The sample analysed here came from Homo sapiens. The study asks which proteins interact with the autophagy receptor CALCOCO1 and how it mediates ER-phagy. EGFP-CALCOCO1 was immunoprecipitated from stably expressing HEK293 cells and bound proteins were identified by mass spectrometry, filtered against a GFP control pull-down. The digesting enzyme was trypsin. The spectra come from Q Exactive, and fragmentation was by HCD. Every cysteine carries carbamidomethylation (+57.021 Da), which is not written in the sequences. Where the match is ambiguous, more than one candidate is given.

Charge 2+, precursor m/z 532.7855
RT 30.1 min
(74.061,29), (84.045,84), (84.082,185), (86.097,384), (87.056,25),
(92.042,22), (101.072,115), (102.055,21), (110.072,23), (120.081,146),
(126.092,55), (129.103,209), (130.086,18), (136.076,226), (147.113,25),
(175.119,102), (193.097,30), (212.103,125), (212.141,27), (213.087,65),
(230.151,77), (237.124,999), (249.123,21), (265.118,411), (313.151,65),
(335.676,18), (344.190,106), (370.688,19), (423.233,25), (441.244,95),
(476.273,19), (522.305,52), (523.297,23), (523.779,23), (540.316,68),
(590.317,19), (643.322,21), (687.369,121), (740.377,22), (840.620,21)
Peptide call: TYIPNTKVE
Estimated confidence: 98%
Chemical formula: C48H77N11O16
Theoretical neutral mass: 1063.5550 Da
Mass error: +1.4 ppm
Share of listed intensity explained: 76%
Bonds covered: 4 of 8
Source protein: Calcium-binding and coiled-coil domain-containing protein 1 (CALCOCO1, Q9P1Z2)
Position in protein: 23-31
Taxon: Homo sapiens
Cleavage: one end was not made by the enzyme
Fragment matches: 237.124 [a2], 265.118 [b2], 86.097 [L/I immonium], 136.076 [Y immonium], 84.082 [K-NH3 immonium], 212.103 [int. PN], 687.369 [y6], 344.190 [y6++], 441.244 [int. PNTK], 84.045 [E-H2O immonium], 230.151 [int. TK], 540.316 [int. PNTKV], 313.151 [int. PNT], 74.061 [a1], 212.141 [int. TK-H2O], 87.056 [N immonium], 523.779 [precursor-H2O++], 102.055 [E immonium], 476.273 [y4], 590.317 [y5], 335.676 [y6-NH3++]